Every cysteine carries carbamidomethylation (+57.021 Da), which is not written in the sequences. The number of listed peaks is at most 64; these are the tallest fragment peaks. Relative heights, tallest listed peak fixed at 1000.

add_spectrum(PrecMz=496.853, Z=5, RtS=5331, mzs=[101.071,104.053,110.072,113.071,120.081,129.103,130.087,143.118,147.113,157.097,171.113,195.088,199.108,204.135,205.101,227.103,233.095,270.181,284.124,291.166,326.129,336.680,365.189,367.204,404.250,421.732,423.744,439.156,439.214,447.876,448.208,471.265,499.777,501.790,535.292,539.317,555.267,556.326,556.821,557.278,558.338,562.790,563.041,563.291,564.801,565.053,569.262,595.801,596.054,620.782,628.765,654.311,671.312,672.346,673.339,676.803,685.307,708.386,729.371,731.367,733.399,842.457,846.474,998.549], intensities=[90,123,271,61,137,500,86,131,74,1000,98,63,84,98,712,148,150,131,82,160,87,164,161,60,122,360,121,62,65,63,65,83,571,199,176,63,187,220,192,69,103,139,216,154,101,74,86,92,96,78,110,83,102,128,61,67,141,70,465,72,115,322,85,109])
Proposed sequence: TMDADHSKSPEGLLGVLGHMLSGK 0.99
Elemental formula: C105H174N30O35S2
Calculated mass: 2479.2199 Da
Bond coverage: 13 of 23
Protein match: Mediator of RNA polymerase II transcription subunit 24 (MED24, O75448)
Position in protein: 423-446
Organism: Homo sapiens
Observed mass: 2479.229 Da
Residues the ladder does not order: T1-M2, D3-G12
Annotated peaks: 147.11 y1; 204.14 y2; 291.17 y3; 404.25 y4; 535.29 y5; 672.35 y6; 336.68 y6++; 729.37 y7; 365.19 y7++; 842.46 y8; 421.73 y8++; 471.27 y9++; 998.55 y10; 499.78 y10++; 233.10 b2; 628.77 b12++; 685.31 b13++; 129.10 y1-H2O; 130.09 y1-NH3; 205.10 a2; 143.12 internal-GL-CO; 157.10 internal-GV; 171.11 internal-GL; 195.09 internal-GH; 199.11 internal-PE-CO; 227.10 internal-PE; 270.18 internal-LGV; 284.12 internal-PEG; 326.13 internal-GHM; 439.16 internal-DADH; 439.21 internal-LGHM; 104.05 M immonium; 110.07 H immonium

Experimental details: Sample species: Homo sapiens. Sample details: extract: whole proteome; method: triplex SILAC (light/medium/heavy), basic reversed-phase fractionation, Q Exactive; silac mix: light DMSO, medium lenalidomide 1 uM, heavy lenalidomide 10 uM; fraction: 10. The enzyme used for digestion was trypsin. MS/MS fragmentation: HCD.